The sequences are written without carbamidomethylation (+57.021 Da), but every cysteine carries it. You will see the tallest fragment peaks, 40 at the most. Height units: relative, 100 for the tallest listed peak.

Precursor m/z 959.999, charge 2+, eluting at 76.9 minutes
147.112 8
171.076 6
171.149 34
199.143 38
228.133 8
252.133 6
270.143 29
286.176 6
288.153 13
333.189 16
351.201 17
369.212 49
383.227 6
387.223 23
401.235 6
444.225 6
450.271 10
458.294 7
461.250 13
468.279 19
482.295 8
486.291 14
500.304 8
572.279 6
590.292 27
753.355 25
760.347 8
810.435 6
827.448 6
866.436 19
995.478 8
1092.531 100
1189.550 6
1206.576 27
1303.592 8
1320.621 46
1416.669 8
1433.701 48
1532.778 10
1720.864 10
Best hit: VVSTVLNNPELYEQWK, probability 99%
Mods: none
Theoretical neutral mass: 1917.9836 Da
Intensity explained: 91%
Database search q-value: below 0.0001
Protein: Aspartate aminotransferase (100120655, A0A7M7HB28)
Position in protein: 299-314
Identified fragments: 147.112 -> y1; 333.189 -> y2; 461.250 -> y3; 590.292 -> y4; 753.355 -> y5; 866.436 -> y6; 995.478 -> y7; 1092.531 -> y8; 1206.576 -> y9; 1320.621 -> y10; 1433.701 -> y11; 1532.778 -> y12; 1720.864 -> y14; 199.143 -> b2; 286.176 -> b3; 387.223 -> b4; 486.291 -> b5; 444.225 -> y3-NH3; 572.279 -> y4-H2O; 1189.550 -> y9-NH3; 1303.592 -> y10-NH3; 1416.669 -> y11-NH3; 369.212 -> b4-H2O; 468.279 -> b5-H2O; 810.435 -> b8-NH3; 171.149 -> a2; 458.294 -> a5; 228.133 -> internal LN; 270.143 -> internal VST-H2O; 288.153 -> internal VST; 401.235 -> internal STVL; 760.347 -> internal PELYEQ

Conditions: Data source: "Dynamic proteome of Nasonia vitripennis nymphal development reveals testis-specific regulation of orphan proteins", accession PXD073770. Organism(s): Nasonia vitripennis. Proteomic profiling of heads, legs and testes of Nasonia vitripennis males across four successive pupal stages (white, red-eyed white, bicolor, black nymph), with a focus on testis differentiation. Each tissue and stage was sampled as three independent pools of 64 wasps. The protein sample was treated with trypsin for digestion. The peptides were measured on Q Exactive HF.